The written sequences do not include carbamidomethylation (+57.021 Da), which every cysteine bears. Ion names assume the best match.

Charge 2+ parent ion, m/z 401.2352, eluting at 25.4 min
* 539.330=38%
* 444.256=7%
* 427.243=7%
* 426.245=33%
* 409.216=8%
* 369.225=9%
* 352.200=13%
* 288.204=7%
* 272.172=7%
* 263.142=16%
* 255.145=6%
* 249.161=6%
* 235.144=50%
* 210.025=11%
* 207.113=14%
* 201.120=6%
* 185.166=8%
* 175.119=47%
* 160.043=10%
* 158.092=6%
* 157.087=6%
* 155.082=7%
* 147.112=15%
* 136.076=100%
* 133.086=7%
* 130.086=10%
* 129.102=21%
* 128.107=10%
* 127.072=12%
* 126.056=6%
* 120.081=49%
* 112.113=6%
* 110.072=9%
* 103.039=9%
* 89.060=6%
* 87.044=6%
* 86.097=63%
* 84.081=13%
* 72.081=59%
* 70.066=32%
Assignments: {"175.119": "y1", "272.172": "y2", "369.225": "y3", "426.245": "y4", "539.330": "y5", "263.142": "b2", "158.092": "y1-17", "255.145": "y2-17", "352.200": "y3-17", "409.216": "y4-17", "235.144": "a2", "155.082": "internal GP", "70.066": "imm(P)", "72.081": "imm(V)", "86.097": "imm(L/I)", "136.076": "imm(Y)", "427.243": "y4+i"}
Proposed sequence: VYLGPPR
Certainty: 99%
Calculated mass: 800.4545 Da
Backbone bonds with an ion: 5 of 6
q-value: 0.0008
Protein match: Rho guanine nucleotide exchange factor 10-like protein (Arhgef10l, A2AWP8)
Location: 643-649
Species: Mus musculus

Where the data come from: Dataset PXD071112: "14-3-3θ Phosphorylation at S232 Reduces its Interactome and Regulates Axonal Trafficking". The sample was obtained from Mus musculus. Conditions of this sample: material: cerebral cortex; genotype: 14-3-3θ S232A knock-in; sex: male; time: 3 months of age; extract: anti-14-3-3θ immunoprecipitation. Digest: trypsin. Acquisition: HCD on LTQ Orbitrap Velos.